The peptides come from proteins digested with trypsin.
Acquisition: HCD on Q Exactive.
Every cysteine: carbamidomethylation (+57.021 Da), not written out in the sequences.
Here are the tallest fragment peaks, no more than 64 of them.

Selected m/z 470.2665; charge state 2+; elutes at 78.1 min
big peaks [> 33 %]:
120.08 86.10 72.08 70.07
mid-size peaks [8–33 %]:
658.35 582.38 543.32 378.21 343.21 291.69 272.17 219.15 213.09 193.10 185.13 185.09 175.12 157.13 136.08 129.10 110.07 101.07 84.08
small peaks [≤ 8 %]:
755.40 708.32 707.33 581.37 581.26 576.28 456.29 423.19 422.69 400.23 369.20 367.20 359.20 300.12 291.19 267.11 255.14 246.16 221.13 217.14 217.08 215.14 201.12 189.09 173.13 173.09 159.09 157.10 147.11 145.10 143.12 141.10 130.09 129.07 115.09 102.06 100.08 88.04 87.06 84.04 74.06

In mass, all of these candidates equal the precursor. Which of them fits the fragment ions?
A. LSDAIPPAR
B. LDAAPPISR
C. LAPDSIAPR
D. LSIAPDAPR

C: LAPDSIAPR. b and y ions that find a matching peak: 4 for A, 1 for B, 9 for C and 4 for D.

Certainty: 99%
What each peak is:
ion	m/z
imm P	70.07
imm L/I	86.10
y7²⁺	378.21
y5	543.32
a2	157.13
y3	343.21
y1	175.12
y6	658.35
b2	185.13
y2	272.17
y7	755.40
y7-H2O²⁺	369.20
y2-NH3	255.14
y4	456.29
internal PDS	300.12
imm D	88.04